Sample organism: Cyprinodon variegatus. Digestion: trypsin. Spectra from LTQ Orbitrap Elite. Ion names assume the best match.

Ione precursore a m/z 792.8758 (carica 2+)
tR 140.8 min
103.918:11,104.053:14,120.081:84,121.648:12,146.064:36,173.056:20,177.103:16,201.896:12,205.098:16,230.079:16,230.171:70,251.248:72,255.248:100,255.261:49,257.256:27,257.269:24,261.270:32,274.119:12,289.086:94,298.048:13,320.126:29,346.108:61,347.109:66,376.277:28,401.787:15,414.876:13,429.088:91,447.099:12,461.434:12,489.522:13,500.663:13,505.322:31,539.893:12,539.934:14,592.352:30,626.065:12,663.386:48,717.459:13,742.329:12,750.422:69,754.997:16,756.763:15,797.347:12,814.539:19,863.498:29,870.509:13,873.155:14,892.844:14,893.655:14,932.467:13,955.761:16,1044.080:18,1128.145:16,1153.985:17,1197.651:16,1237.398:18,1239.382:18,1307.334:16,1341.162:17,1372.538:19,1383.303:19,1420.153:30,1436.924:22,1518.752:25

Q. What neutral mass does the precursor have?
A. The m/z less the proton mass (1.00728), all multiplied by 2, is 1583.737 Da.

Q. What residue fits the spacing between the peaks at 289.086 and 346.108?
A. Delta = 57.022; match: glycine (G) (residue mass 57.021).

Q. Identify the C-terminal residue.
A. Lysine [K].

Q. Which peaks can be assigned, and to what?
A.
  376.277 y(1)
  505.322 y(2)
  592.352 y(3)
  663.386 y(4)
  750.422 y(5)
  863.498 y(6)
  289.086 b(2)
  346.108 b(3)
  146.064 a(1)
  320.126 int. DGF
  104.053 immonium M
  120.081 immonium F
  230.171 cleaved tag

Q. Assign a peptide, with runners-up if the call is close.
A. (ac)-MDGFDNLSASEK(tmt)
Probability correct: 0.99

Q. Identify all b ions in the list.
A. b2 and b3.

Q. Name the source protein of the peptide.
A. Mitochondrial import inner membrane translocase subunit (A0A3Q2DRZ1), residues 1 to 12.

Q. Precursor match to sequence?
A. Against the calculated m/z of 792.8743, the error is +1.9 ppm.

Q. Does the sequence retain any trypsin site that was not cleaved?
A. Zero missed sites.